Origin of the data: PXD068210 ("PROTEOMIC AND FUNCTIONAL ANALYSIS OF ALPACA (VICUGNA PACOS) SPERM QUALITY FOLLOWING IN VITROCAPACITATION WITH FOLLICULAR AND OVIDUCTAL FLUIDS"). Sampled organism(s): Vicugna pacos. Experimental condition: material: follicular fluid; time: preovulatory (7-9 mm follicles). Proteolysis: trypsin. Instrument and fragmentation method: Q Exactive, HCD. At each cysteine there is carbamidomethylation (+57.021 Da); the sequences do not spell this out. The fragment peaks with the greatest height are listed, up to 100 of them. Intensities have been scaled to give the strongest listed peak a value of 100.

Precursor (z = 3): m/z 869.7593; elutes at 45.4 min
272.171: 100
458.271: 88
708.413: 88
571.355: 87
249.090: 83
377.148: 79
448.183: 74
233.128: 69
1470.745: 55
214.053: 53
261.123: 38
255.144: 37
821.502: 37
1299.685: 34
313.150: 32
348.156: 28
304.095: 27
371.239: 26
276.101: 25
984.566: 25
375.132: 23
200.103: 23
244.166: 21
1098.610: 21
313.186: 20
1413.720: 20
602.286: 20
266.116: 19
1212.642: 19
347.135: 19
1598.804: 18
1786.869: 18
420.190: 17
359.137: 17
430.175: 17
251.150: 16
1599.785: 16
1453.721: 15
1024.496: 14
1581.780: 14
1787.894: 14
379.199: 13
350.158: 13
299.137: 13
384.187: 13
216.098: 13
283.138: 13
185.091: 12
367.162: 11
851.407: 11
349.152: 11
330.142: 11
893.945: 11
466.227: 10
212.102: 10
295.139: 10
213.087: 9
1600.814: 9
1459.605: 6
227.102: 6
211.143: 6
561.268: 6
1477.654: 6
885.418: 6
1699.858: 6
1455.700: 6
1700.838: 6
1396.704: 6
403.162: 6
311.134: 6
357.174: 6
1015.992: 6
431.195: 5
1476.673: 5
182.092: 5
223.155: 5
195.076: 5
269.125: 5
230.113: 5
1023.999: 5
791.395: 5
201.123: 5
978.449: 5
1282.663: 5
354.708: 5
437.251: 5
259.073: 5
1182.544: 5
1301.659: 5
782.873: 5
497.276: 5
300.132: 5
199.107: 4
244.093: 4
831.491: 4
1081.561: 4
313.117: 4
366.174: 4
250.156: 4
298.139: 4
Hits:
1. TM[+15.9949]QALPYSTQGNSNNYLHLSVPR (prob. 99%)
Modified residues: oxidation on M2
Backbone bonds with an ion: 19 of 22
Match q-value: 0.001
Source protein: Complement C3 (C3, A0A6I9IV73)
Residues: 441-463
Measured neutral mass: 2606.256 Da
Order not shown by the fragments: T1-M2, P6-Y7, P22-R23
Matched peaks: {"272.171": "y2", "458.271": "y4", "708.413": "y6", "571.355": "y5", "249.090": "b2", "377.148": "b3", "448.183": "b4", "233.128": "int(PY-CO)", "1470.745": "y13", "261.123": "int(PY)", "255.144": "y2-NH3", "821.502": "y7", "1299.685": "y11", "313.150": "b3-CH4SO", "348.156": "int(PYS)", "371.239": "y3", "276.101": "int(M[+15.9949]Q)", "984.566": "y8", "200.103": "int(QA)", "1098.610": "y9", "313.186": "int(QAL)", "1413.720": "y12", "1212.642": "y10", "347.135": "int(M[+15.9949]QA)", "1598.804": "y14", "1786.869": "y16", "420.190": "a4", "359.137": "b3-H2O", "430.175": "b4-H2O", "251.150": "int(LH)", "1453.721": "y13-NH3", "1581.780": "y14-NH3", "384.187": "b4-CH4SO", "185.091": "b2-CH4SO", "349.152": "a3", "330.142": "int(PYS-H2O)", "893.945": "y16²⁺", "212.102": "int(TQ-H2O)", "211.143": "int(LP)", "561.268": "b5", "885.418": "y16-NH3²⁺", "1699.858": "y15", "1396.704": "y12-NH3", "223.155": "int(LH-CO)", "230.113": "int(TQ)", "1023.999": "y18²⁺", "791.395": "y14-NH3²⁺", "201.123": "int(LS)", "1282.663": "y11-NH3", "354.708": "y6²⁺", "437.251": "int(HLSV)", "300.132": "int(QGN)", "1081.561": "y9-NH3"}